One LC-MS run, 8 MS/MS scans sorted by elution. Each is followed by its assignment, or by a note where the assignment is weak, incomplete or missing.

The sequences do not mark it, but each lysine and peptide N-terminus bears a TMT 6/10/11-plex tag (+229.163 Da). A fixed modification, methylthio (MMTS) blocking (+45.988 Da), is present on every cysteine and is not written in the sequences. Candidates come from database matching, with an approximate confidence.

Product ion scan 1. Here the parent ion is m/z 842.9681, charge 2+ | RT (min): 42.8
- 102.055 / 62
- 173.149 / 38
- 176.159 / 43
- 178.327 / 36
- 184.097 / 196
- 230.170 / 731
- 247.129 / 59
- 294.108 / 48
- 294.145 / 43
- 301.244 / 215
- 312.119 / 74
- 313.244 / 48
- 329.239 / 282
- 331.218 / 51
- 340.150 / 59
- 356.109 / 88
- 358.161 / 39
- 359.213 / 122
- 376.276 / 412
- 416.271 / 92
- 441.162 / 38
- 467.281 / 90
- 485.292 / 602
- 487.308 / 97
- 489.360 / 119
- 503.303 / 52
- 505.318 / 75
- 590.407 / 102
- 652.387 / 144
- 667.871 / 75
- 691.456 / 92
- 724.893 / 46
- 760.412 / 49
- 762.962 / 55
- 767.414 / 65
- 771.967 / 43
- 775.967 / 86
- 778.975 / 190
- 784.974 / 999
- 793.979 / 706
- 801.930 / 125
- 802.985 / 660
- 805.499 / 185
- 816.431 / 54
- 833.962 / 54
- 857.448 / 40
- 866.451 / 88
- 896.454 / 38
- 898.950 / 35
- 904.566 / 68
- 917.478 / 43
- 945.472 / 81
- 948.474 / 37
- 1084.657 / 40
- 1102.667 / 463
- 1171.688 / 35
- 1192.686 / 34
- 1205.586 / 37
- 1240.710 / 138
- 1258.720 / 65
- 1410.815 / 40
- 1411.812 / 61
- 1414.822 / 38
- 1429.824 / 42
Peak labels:
376.276  y1 +K
489.360  y2 +L
590.407  y3 +T
691.456  y4 +T
805.499  y5 +N
904.566  y6 +V
1102.667  y8 +PT
329.239  b1 +V
416.271  b2 +S
1084.657  y8-H2O
1171.688  y9-H3PO4
1258.720  y10-H3PO4
485.292  b3-H3PO4
301.244  a1
793.979  precursor-H3PO4²⁺
833.962  precursor-H2O²⁺
230.170  whole tag
Shortlist:
1. VSS[+79.9663]PTVNTTLK | 95%
Calculated monoisotopic mass: 1683.9214 Da; Protein: Kinesin light chain 4 (Klc4, Q9DBS5); Protein's organism: Mus musculus; Neutral mass: 1683.922 Da

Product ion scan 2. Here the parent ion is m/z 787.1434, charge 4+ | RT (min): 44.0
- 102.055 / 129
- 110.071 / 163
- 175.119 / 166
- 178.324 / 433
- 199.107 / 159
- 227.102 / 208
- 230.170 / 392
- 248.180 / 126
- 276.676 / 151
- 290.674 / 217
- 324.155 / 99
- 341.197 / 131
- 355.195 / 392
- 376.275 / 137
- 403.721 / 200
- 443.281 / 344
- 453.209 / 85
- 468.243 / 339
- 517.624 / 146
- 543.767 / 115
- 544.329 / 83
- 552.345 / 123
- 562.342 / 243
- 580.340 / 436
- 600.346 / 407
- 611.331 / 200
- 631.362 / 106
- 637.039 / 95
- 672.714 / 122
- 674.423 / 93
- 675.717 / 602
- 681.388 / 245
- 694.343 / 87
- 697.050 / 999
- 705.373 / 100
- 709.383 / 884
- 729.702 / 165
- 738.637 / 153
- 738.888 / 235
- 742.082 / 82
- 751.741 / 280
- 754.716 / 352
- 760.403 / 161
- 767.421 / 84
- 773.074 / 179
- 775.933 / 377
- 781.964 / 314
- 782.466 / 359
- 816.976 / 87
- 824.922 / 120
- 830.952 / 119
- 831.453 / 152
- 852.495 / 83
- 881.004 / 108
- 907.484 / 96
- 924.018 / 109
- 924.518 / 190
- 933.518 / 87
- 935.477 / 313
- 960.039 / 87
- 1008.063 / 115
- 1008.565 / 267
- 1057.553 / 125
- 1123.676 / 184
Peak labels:
175.119  y1 +R
600.346  y5
611.331  y8²⁺ +PKS[+79.9663]
830.952  y13²⁺
443.281  b2 +VN
580.340  b3 +H
290.674  b3²⁺
709.383  b4 +E
355.195  b4²⁺
403.721  b5²⁺ +P
935.477  b6 +E
468.243  b6²⁺
1123.676  y8-H3PO4
562.342  y8-H3PO4²⁺
781.964  y13-H3PO4²⁺
694.343  b12-H3PO4²⁺
552.345  a3
681.388  a4
907.484  a6
324.155  internal-PEP
102.055  Imm-E
110.071  Imm-H
230.170  whole tag
782.466  y13-H3PO4²⁺ iso1
831.453  y13²⁺ iso1
Shortlist:
1. VNHEPEPASGAS[+79.9663]PGATIPKS[+79.9663]PSQLR | 70%
2. VNHEPEPAS[+79.9663]GASPGATIPKS[+79.9663]PSQLR | 20%
Protein: Myc box-dependent-interacting protein 1 (Bin1, O08539); Protein's organism: Mus musculus; Neutral mass: 3144.544 Da

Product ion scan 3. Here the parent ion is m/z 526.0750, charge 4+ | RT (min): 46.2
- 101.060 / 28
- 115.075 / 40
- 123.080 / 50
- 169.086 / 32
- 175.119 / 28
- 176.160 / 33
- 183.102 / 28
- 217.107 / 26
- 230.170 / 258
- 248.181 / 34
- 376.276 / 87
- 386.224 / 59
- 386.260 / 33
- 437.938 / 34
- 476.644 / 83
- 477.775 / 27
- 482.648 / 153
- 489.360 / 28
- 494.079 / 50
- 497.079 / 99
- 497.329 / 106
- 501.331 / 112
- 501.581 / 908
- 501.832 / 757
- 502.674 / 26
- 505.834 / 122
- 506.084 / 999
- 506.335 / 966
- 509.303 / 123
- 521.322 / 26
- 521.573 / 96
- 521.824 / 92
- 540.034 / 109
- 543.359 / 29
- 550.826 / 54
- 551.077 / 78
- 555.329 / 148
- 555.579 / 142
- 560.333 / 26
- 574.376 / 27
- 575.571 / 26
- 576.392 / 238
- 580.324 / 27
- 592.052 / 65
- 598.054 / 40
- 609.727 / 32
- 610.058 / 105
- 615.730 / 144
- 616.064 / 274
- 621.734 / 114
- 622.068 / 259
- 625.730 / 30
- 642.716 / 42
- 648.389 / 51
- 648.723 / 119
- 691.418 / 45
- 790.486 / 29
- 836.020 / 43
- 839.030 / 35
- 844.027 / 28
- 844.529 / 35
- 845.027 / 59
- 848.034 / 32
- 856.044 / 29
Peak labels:
376.276  y1 +K
489.360  y2 +L
576.392  y3 +S
691.418  y4 +D
790.486  y5 +V
574.376  y6²⁺ +K
540.034  y8³⁺ +LK
477.775  b4²⁺
437.938  b5³⁺ +K
509.303  b7³⁺ +VD
386.224  b2-H3PO4
501.581  precursor-H3PO4⁴⁺
521.573  precursor-H2O⁴⁺
521.824  precursor-NH3⁴⁺
230.170  whole tag
501.832  precursor-H3PO4⁴⁺ iso1
Shortlist:
1. S[+79.9663]SLKKVDSLK | 55%
2. SS[+79.9663]LKKVDSLK | 40%
Protein: Caveolae-associated protein 2 (Cavin2, Q63918); Protein's organism: Mus musculus; Neutral mass: 2100.271 Da

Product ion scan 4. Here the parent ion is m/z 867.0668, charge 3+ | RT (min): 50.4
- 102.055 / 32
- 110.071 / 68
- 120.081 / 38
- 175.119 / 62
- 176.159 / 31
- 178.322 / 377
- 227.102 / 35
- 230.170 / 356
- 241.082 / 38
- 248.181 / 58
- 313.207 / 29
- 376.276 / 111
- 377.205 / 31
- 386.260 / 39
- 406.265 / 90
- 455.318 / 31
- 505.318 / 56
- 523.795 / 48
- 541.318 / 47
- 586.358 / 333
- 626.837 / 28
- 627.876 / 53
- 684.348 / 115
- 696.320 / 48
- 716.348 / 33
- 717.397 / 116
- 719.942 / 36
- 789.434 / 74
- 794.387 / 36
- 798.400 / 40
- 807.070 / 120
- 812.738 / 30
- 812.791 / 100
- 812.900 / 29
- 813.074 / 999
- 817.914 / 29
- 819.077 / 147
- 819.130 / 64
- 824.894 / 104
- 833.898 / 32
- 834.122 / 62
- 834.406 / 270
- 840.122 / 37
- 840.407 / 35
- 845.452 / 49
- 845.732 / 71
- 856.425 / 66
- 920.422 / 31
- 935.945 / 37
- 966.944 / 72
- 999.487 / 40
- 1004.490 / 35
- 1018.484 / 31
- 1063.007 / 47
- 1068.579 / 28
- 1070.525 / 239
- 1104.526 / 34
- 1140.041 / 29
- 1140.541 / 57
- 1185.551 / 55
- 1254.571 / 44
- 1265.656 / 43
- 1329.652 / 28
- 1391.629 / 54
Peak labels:
175.119  y1 +R
999.487  y9
1070.525  y10 +A
1185.551  y11 +D
377.205  b1 +M[+15.9949]
1254.571  y12-H3PO4
1391.629  y13-H3PO4
696.320  y13-H3PO4²⁺
824.894  y15-H3PO4²⁺
1063.007  y19-H3PO4²⁺
789.434  b5-CH4SO
716.348  b10-H3PO4²⁺
834.406  precursor-H3PO4³⁺
845.732  precursor-CH4SO³⁺
102.055  Imm-E
110.071  Imm-H
120.081  Imm-F
230.170  whole tag
Shortlist:
1. M[+15.9949]FISETRHS[+79.9663]DAGEYTFVAGR | 85%
2. something else | 15%
Calculated monoisotopic mass: 2598.1777 Da; Protein: Titin (Ttn, A2ASS6); Protein's organism: Mus musculus; Neutral mass: 2598.179 Da

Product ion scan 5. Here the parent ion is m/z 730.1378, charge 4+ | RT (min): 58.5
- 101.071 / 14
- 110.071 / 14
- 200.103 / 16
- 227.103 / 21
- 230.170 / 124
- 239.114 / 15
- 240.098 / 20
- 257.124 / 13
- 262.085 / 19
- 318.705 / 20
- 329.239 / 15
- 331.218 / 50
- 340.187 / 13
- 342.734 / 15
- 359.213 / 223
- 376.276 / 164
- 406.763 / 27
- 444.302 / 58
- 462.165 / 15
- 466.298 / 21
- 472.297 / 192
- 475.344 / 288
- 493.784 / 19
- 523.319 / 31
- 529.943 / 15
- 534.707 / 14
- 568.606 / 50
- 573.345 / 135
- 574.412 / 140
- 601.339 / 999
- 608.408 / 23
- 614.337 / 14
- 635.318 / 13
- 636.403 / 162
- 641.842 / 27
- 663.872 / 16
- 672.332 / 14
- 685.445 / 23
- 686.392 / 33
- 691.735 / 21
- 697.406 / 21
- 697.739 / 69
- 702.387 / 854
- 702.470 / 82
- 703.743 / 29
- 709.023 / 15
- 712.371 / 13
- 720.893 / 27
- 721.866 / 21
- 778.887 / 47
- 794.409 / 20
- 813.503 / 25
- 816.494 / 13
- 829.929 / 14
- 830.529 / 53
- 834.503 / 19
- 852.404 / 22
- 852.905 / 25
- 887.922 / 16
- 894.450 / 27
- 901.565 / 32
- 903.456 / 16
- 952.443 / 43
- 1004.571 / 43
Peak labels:
376.276  y1 +K
475.344  y2 +V
574.412  y3 +V
702.470  y4 +Q
830.529  y5 +Q
901.565  y6 +A
329.239  b1 +V
466.298  b2 +H
523.319  b3 +G
636.403  b4 +L
318.705  b4²⁺
834.503  b6 +PT
672.332  b11²⁺
721.866  b12²⁺ +V
778.887  b13²⁺ +N
852.404  b14²⁺ +M[+15.9949]
887.922  b15²⁺ +A
952.443  b16²⁺ +E
685.445  y4-NH3
813.503  y5-NH3
816.494  b6-H2O
1004.571  b8-H3PO4
903.456  b16-H3PO4²⁺
608.408  a4
462.165  internal-NM[+15.9949]AE
101.071  Imm-Q
110.071  Imm-H
230.170  whole tag
852.905  b14²⁺ iso1
Shortlist:
1. VHGLPTTS[+79.9663]PSGVNM[+15.9949]AELAQQVVK | 75%
2. VHGLPTT[+79.9663]SPSGVNM[+15.9949]AELAQQVVK | 10%
3. VHGLPTTSPS[+79.9663]GVNM[+15.9949]AELAQQVVK | 10%
Protein: Transcription factor EB (Tfeb, Q9R210); Protein's organism: Mus musculus; Neutral mass: 2916.522 Da

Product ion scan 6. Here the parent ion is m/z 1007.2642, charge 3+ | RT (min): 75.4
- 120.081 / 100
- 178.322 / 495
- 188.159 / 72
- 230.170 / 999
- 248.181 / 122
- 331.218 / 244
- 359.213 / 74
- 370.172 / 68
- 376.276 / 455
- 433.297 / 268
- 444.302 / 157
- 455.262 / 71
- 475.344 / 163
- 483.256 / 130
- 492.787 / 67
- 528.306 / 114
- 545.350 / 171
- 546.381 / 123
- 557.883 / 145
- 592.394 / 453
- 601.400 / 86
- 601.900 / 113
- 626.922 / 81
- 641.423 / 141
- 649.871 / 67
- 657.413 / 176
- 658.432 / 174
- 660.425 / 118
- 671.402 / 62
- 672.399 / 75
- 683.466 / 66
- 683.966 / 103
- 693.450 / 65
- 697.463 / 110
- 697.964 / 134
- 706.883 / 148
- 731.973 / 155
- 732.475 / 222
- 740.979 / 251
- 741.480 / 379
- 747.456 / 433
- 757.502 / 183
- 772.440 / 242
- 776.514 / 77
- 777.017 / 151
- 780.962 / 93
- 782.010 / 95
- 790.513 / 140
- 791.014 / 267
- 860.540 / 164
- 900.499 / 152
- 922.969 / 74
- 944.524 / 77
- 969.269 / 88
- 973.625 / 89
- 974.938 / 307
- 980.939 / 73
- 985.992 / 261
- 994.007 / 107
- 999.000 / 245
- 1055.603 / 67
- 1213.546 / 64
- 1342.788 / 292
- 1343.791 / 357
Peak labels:
376.276  y1 +K
433.297  y2 +G
546.381  y3 +L
660.425  y4 +N
747.456  y5 +S
860.540  y6 +I
973.625  y7 +L
1342.788  y12
331.218  b1 +T
444.302  b2 +I
545.350  b3 +T
658.432  b4 +L
757.502  b5 +V
557.883  b6²⁺ +K
592.394  b7-H3PO4²⁺
697.463  b9-H3PO4²⁺
740.979  b10-H3PO4²⁺
780.962  b10-H2O²⁺
790.513  b11-H3PO4²⁺
370.172  internal-PGGSA
483.256  internal-PGGSAL
230.170  whole tag
697.964  b9-H3PO4²⁺ iso1
741.480  b10-H3PO4²⁺ iso1
1343.791  y12 iso1
Shortlist:
1. TITLVKS[+79.9663]PISVPGGSALISNLGK | 98%
Calculated monoisotopic mass: 3018.7703 Da; Protein: Host cell factor 1 (Hcfc1, Q61191); Protein's organism: Mus musculus; Neutral mass: 3018.771 Da

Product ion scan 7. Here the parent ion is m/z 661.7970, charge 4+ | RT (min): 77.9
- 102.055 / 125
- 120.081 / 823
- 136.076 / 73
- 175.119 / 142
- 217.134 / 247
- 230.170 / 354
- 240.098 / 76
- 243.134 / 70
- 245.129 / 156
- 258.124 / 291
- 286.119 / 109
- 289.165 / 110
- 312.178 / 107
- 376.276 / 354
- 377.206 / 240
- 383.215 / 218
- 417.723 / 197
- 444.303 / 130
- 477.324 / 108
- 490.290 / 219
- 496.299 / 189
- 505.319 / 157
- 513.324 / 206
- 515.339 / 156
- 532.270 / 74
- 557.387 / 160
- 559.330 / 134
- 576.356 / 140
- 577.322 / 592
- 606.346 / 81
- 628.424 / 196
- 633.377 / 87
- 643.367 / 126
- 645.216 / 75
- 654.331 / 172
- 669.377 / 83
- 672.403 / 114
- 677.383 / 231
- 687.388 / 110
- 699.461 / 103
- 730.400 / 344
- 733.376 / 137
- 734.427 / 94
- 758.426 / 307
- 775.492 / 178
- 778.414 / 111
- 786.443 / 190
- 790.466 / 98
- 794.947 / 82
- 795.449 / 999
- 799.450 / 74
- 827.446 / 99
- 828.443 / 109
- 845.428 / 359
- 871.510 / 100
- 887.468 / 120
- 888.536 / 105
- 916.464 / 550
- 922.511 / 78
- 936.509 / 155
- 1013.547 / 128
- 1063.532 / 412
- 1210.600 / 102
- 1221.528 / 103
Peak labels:
175.119  y1 +R
312.178  y2 +H
383.215  y3 +A
496.299  y4 +L
643.367  y5 +F
730.400  y6 +S
845.428  y7 +D
916.464  y8 +A
1063.532  y9 +F
532.270  y9²⁺
1210.600  y10 +F
654.331  y11²⁺ +P
377.206  b1 +M[+15.9949]
490.290  b2 +L
577.322  b3 +S
513.324  b3-CH4SO
733.376  b5-H3PO4
102.055  Imm-E
120.081  Imm-F
230.170  whole tag
Shortlist:
1. M[+15.9949]LSSS[+79.9663]FEDDPFFADSFLAHR | 55%
2. M[+15.9949]LSS[+79.9663]SFEDDPFFADSFLAHR | 45%
Protein: Myeloid leukemia factor 1 (Mlf1, Q9QWV4); Protein's organism: Mus musculus; Neutral mass: 2643.159 Da
Further peaks fit a co-eluting peptide: SELQASLEEAEASLEHEEGK (4+, m/z 661.84): y1 376.276, b3 559.330, b4 687.388, b5 758.426, y5 828.443

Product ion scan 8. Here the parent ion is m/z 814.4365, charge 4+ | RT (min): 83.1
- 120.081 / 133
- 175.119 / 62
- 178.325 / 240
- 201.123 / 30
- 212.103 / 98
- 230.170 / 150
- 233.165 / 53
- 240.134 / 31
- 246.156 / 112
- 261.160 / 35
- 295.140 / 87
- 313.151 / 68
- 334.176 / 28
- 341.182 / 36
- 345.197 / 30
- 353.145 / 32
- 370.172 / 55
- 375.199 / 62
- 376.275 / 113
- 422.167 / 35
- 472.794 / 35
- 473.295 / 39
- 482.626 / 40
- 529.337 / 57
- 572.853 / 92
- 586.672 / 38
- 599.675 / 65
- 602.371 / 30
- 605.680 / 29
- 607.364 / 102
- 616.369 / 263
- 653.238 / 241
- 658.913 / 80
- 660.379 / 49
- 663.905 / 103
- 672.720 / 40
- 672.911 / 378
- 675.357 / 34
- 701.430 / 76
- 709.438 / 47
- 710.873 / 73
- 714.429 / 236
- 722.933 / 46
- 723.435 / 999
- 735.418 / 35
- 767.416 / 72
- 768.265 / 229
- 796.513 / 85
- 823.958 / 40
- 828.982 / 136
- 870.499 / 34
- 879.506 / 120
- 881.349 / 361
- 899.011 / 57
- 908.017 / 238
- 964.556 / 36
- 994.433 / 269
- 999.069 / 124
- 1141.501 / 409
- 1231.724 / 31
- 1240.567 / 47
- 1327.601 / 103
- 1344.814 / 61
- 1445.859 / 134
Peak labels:
175.119  y1 +R
246.156  y2 +A
375.199  y3 +E
653.238  y5 +CE
768.265  y6 +D
881.349  y7 +I
994.433  y8 +I
1141.501  y9 +F
1240.567  y10 +V
1327.601  y11 +S
345.197  b1 +D
472.794  b4²⁺ +KLE
529.337  b5²⁺ +L
572.853  b6²⁺ +S
1231.724  b7 +S
616.369  b7²⁺
1344.814  b8 +I
672.911  b8²⁺
1445.859  b9 +T
723.435  b9²⁺
828.982  b11²⁺ +PN
879.506  b12²⁺ +T
908.017  b13²⁺ +G
964.556  b14²⁺ +I
607.364  b7-H2O²⁺
663.905  b8-H2O²⁺
714.429  b9-H2O²⁺
870.499  b12-H2O²⁺
899.011  b13-H2O²⁺
999.069  b15-H2O²⁺
201.123  internal-LS
212.103  internal-PN
233.165  internal-FI-CO
261.160  internal-FI
295.140  internal-TPN-H2O
313.151  internal-TPN
334.176  internal-SVF
370.172  internal-PNTG
120.081  Imm-F
230.170  whole tag
473.295  b4²⁺ iso1
Shortlist:
1. DKLELSSITPNTGISVFIIDCEEAR | 99%
Calculated monoisotopic mass: 3253.6980 Da; Protein: Fructose-2,6-bisphosphatase TIGAR (Tigar, Q8BZA9); Protein's organism: Mus musculus; Neutral mass: 3253.717 Da

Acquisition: Sample organism: Mus musculus. Tissue proteins extracted, trypsin digested, TMT 10-plex labeled and pooled; acetyl-lysine immunoaffinity enrichment, then TiO2 phosphopeptide enrichment of flow-through; 2D nanoLC-MS/MS on Dionex UltiMate 3000 with Orbitrap Fusion Lumos, MS2 quantification. Sample conditions: strain: C57BL/6J; material: quadriceps muscle; extract: TiO2 phosphopeptide enrichment (acetyl-lysine flow-through); sex: male; mixed groups: young, aged, aged + Corylin, pooled reference. Enzyme: trypsin. Recorded on Orbitrap Fusion Lumos.